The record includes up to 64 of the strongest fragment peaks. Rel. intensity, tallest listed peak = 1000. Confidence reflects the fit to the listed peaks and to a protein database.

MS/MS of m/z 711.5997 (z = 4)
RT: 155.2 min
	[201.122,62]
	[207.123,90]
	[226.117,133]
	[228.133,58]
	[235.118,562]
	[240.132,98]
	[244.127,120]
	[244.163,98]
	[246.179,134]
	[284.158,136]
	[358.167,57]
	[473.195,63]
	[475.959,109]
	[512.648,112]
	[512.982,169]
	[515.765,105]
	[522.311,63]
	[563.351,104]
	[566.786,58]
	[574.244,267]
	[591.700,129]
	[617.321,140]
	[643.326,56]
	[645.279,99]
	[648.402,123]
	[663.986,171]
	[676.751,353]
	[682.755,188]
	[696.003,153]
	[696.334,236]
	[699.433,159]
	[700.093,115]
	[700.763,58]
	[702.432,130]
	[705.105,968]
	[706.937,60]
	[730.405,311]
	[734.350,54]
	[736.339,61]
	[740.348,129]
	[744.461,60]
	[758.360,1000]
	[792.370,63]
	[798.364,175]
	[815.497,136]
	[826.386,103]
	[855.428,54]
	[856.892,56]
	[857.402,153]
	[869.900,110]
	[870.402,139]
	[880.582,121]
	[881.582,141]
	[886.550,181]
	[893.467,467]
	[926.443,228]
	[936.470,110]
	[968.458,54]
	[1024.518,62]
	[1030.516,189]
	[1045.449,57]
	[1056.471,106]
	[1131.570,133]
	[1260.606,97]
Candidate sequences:
#1 LATDKNDPHLCDFIETHYLNEQVK (confidence 99%)
Elemental formula: C125H191N33O41S
Calculated mass: 2842.3596 Da
Precursor mass error: +3.5 ppm
Residues the ladder does not order: L1-N6, P8-H9, C11-I14, N20-Q22, V23-K24
Labelled peaks:
	[201.122,62] (?)
	[207.123,90] (?)
	[226.117,133] (?)
	[228.133,58] (?)
	[235.118,562] (?)
	[240.132,98] (?)
	[244.127,120] (?)
	[244.163,98] (?)
	[246.179,134] (y2)
	[284.158,136] (?)
	[358.167,57] (internal-DKN)
	[473.195,63] (internal-DKND)
	[475.959,109] (?)
	[512.648,112] (?)
	[512.982,169] (?)
	[515.765,105] (y8 2+)
	[522.311,63] (?)
	[563.351,104] (?)
	[566.786,58] (?)
	[574.244,267] (?)
	[591.700,129] (?)
	[617.321,140] (y5)
	[643.326,56] (?)
	[645.279,99] (?)
	[648.402,123] (?)
	[663.986,171] (?)
	[676.751,353] (?)
	[682.755,188] (?)
	[696.003,153] (y17 3+)
	[696.334,236] (y17 3+ M+1)
	[699.433,159] (?)
	[700.093,115] (?)
	[700.763,58] (?)
	[702.432,130] (?)
	[705.105,968] (?)
	[706.937,60] (?)
	[730.405,311] (y6)
	[734.350,54] (y18 3+)
	[736.339,61] (?)
	[740.348,129] (b7-H2O)
	[744.461,60] (?)
	[758.360,1000] (b7)
	[792.370,63] (b14 2+)
	[798.364,175] (?)
	[815.497,136] (?)
	[826.386,103] (?)
	[855.428,54] (?)
	[856.892,56] (b15 2+)
	[857.402,153] (?)
	[869.900,110] (y14 2+)
	[870.402,139] (y14 2+ M+1)
	[880.582,121] (?)
	[881.582,141] (?)
	[886.550,181] (?)
	[893.467,467] (y7)
	[926.443,228] (y15 2+)
	[936.470,110] (?)
	[968.458,54] (?)
	[1024.518,62] (?)
	[1030.516,189] (y8)
	[1045.449,57] (?)
	[1056.471,106] (?)
	[1131.570,133] (y9)
	[1260.606,97] (y10)

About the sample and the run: Species in the dataset: Macaca mulatta and Rattus norvegicus. Sample details: material: dorsolateral prefrontal cortex; time: 28.6 years of age; age group: aged; extract: heat-stable fraction, total lysate (unenriched). The sample was digested using trypsin. Instrument of acquisition: Q Exactive.